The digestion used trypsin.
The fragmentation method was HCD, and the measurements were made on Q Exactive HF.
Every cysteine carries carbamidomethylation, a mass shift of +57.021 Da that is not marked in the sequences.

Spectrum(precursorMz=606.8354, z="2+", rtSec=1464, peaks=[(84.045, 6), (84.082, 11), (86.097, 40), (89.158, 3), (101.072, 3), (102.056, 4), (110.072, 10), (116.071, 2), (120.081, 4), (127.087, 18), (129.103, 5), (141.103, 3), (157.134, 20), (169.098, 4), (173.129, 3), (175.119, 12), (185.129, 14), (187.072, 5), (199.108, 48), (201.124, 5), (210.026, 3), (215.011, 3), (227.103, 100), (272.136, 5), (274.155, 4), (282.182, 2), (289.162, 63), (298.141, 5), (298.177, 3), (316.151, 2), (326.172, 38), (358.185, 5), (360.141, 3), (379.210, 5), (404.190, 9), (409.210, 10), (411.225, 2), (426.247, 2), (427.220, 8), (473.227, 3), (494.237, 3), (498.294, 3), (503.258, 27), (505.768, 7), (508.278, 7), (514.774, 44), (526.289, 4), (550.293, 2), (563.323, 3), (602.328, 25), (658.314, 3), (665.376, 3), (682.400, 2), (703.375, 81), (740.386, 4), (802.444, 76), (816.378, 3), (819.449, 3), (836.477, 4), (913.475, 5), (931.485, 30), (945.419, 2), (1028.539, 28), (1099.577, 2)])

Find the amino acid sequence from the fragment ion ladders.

The neutral mass of the precursor (m/z 606.8354, 2+) is 1211.656 Da.

y ladder (C-terminus first), start = water + proton (19.018):
y1 175.119: +156.101 = R
y2 289.162: +114.043 = N
y3 404.190: +115.028 = D
y4 503.258: +99.068 = V
y5 602.328: +99.070 = V
y6 703.375: +101.047 = T
y7 802.444: +99.069 = V
y8 931.485: +129.041 = E
y9 1028.539: +97.054 = P
y10 1099.577: +71.038 = A
The last y ion falls 113.09 short of MH+, which corresponds to L/I

b series | from N-terminus | start H+ (1.007):
b2 185.129: +184.122 = a gap, perhaps A + L/I
b3 282.182: +97.053 = P
b4 411.225: +129.043 = E

We match the spectrum to IAPEVTVVDNR, calculated mass 1211.651 Da. The ladders do not distinguish L from I.

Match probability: 0.99
Fragment matches: 175.119 (y1), 289.162 (y2), 404.190 (y3), 503.258 (y4), 602.328 (y5), 703.375 (y6), 802.444 (y7), 931.485 (y8), 1028.539 (y9), 514.774 (y9++), 1099.577 (y10), 550.293 (y10++), 185.129 (b2), 282.182 (b3), 411.225 (b4), 272.136 (y2-NH3), 913.475 (y8-H2O), 505.768 (y9-H2O++), 157.134 (a2), 141.103 (int. AP-CO), 169.098 (int. AP), 173.129 (int. VT-CO), 199.108 (int. PE-CO), 201.124 (int. VT), 227.103 (int. PE), 298.141 (int. APE), 326.172 (int. PEV), 427.220 (int. PEVT), 526.289 (int. PEVTV), 84.045 (immonium E-H2O), 86.097 (immonium L/I), 102.056 (immonium E)